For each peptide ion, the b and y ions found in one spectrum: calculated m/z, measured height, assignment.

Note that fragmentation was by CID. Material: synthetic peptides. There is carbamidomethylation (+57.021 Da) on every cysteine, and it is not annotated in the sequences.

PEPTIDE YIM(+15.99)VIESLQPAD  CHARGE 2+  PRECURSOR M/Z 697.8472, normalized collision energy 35
205.0819|10 = y2
302.1347|659 = y3
424.1901|40 = b3
430.1932|190 = y4
523.2585|120 = b4
543.2773|40 = y5
630.3093|669 = y6
636.3425|420 = b5
759.3519|400 = y7
765.3851|739 = b6
852.4172|50 = b7
872.4360|90 = y8
965.5012|340 = b8
971.5044|20 = y9
1093.5598|999 = b9
1190.6125|20 = b10

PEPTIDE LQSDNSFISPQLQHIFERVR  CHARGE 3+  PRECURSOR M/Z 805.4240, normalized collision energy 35
242.1499|30 = b2
444.2089|20 = b4
711.9019|90 = y11(2+)
755.4178|220 = y12(2+)
811.9599|40 = y13(2+)
885.4941|150 = y14(2+)
929.0101|120 = y15(2+)
986.0316|130 = y16(2+)
1043.5450|130 = y17(2+)
1087.0610|999 = y18(2+)
1089.5211|30 = b10

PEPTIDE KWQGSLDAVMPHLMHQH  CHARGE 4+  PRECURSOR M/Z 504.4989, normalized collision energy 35
156.0768|70 = y1
250.6344|10 = b4(2+)
276.6210|20 = y4(2+)
284.1353|10 = y2
294.1505|40 = b5(2+)
300.4817|10 = y7(3+)
315.1815|20 = b2
333.1630|20 = y5(2+)
344.1618|40 = y8(3+)
350.6925|40 = b6(2+)
377.1846|50 = y9(3+)
400.8637|80 = y10(3+)
401.6925|160 = y6(2+)
408.2060|130 = b7(2+)
421.1942|30 = y3
439.2060|360 = y11(3+)
443.2401|70 = b3
443.7245|220 = b8(2+)
450.2189|360 = y7(2+)
450.8923|40 = b12(3+)
476.9007|210 = y12(3+)
488.5870|120 = b13(3+)
493.2587|90 = b9(2+)
515.7391|519 = y8(2+)
532.2672|20 = b14(3+)
552.2347|50 = y4
558.7789|40 = b10(2+)
565.2733|709 = y9(2+)
567.6047|100 = y15(3+)
587.2936|210 = b5
600.7919|280 = y10(2+)
607.3054|30 = b11(2+)
620.6396|30 = b16(3+)
629.6312|60 = y16(3+)
658.3054|999 = y11(2+)
665.3188|20 = y5
700.3777|160 = b6
714.8474|80 = y12(2+)
758.3634|20 = y13(2+)
797.8971|10 = b14(2+)
815.4046|60 = b7
886.4418|40 = b8
899.4305|10 = y7

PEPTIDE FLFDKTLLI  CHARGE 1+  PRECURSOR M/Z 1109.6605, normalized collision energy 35
523.2551|50 = b4
587.4127|40 = y5
651.3501|80 = b5
702.4396|20 = y6
752.3978|120 = b6
849.5081|20 = y7
865.4818|360 = b7
978.5659|999 = b8

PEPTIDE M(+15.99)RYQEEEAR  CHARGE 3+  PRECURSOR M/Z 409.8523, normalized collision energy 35
175.1190|152 = y1
234.1072|25 = b3(2+)
246.1561|379 = y2
252.6243|89 = y4(2+)
298.1365|582 = b4(2+)
304.1438|114 = b2
317.1456|101 = y5(2+)
362.6578|999 = b5(2+)
375.1987|721 = y3
381.1748|126 = y6(2+)
427.1791|443 = b6(2+)
462.7065|152 = y7(2+)
467.2071|152 = b3
491.7004|228 = b7(2+)
504.2412|860 = y4
527.2189|76 = b8(2+)
540.7571|164 = y8(2+)
595.2657|240 = b4
633.2839|506 = y5
724.3083|114 = b5
853.3509|25 = b6

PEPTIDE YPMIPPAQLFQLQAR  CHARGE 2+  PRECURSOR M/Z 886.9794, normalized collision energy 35
374.2146|40 = y3
392.1638|80 = b3
487.2987|10 = y4
505.2479|210 = b4
615.3573|10 = y5
634.8591|440 = y11(2+)
691.4012|30 = y12(2+)
762.4257|20 = y6
805.4478|30 = y14(2+)
875.5098|10 = y7
1003.5684|10 = y8
1171.6582|50 = y10
1268.7109|999 = y11
1381.7950|20 = y12
1512.8356|10 = y13